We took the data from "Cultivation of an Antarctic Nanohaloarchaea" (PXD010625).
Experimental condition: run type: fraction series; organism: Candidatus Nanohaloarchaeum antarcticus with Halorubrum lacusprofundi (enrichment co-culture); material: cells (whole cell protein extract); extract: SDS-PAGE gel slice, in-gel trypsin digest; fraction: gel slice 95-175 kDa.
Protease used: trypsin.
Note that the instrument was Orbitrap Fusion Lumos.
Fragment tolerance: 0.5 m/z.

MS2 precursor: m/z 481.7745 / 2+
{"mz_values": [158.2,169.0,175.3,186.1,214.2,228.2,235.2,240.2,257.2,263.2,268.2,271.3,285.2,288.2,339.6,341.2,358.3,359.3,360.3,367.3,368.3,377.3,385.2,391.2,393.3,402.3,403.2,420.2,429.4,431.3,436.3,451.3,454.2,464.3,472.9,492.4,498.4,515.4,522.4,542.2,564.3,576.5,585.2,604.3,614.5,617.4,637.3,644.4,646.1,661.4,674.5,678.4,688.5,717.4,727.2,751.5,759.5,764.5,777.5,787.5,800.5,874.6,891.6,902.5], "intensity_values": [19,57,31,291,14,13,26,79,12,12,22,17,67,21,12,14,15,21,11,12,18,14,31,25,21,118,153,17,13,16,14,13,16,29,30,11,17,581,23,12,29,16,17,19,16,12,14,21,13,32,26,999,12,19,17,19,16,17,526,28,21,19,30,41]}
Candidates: {"ANVYLNLR": "firm, 99%"}
PTMs: none
Molecular formula: C43H71N13O12
Monoisotopic mass: 961.5345 Da
Precursor mass error: -0.1 ppm
Intensity explained: 72%
Bond coverage: 7 of 7
Assignments: y5 678.4; y4 515.4; y6 777.5; b2 186.1; y3 402.3; b3 285.2; b2-NH3 169.0; y5-NH3 661.4; y1 175.3; y3-NH3 385.2; prec-H2O++ 472.9; y7 891.6; b3-NH3 268.2; y2 288.2